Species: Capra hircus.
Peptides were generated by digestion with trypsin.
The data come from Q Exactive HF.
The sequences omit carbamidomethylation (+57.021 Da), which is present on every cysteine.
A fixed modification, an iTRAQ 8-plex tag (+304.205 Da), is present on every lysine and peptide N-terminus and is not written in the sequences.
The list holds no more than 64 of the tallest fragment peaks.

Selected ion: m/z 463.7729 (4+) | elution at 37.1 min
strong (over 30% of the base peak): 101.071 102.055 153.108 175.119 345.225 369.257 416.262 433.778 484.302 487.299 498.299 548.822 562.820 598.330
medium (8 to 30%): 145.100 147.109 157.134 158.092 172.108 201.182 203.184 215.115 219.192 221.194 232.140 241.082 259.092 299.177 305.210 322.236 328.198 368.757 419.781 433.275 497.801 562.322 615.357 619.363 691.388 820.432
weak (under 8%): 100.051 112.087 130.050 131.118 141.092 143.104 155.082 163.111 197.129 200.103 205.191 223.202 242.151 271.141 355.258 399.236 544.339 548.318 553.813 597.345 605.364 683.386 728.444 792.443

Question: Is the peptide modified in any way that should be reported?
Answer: No, there is none to report.

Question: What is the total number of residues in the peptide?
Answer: A total of 11 residues.

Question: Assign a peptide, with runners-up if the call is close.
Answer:
#1 KEEELQAALGR (confidence 99%)

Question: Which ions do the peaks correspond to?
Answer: 101.071 imm. Q, 102.055 imm. E, 112.087 imm. R-NH3, 158.092 y1-NH3+, 172.108 int QA-CO, 175.119 y1+, 200.103 int QA, 215.115 y2-NH3+, 232.140 y2+, 241.082 int EE-H2O, 242.151 int LQ, 259.092 int EE, 271.141 int QAA, 305.210 tag ion, 328.198 y3-NH3+, 345.225 y3+, 369.257 b1++, 399.236 y4-NH3+, 416.262 y4+, 433.778 b2++, 487.299 y5+, 498.299 b3++, 553.813 b4-H2O++, 562.820 b4++, 598.330 y6-NH3+, 615.357 y6+, 619.363 b5++, 683.386 b6++, 728.444 y7+

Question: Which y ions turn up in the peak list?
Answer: y1, y2, y3, y4, y5, y6 and y7.

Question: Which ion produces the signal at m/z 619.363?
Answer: The signal at m/z 619.363 is annotated b5++: the first 5 residues (KEEEL), charge 2+.

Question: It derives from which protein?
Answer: Myosin-11 (MYH11, A0A452E5B5), residues 1088 to 1098 (not unique: other genes encoding it, 1).

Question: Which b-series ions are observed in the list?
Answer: b1, b2, b3, b4, b5 and b6.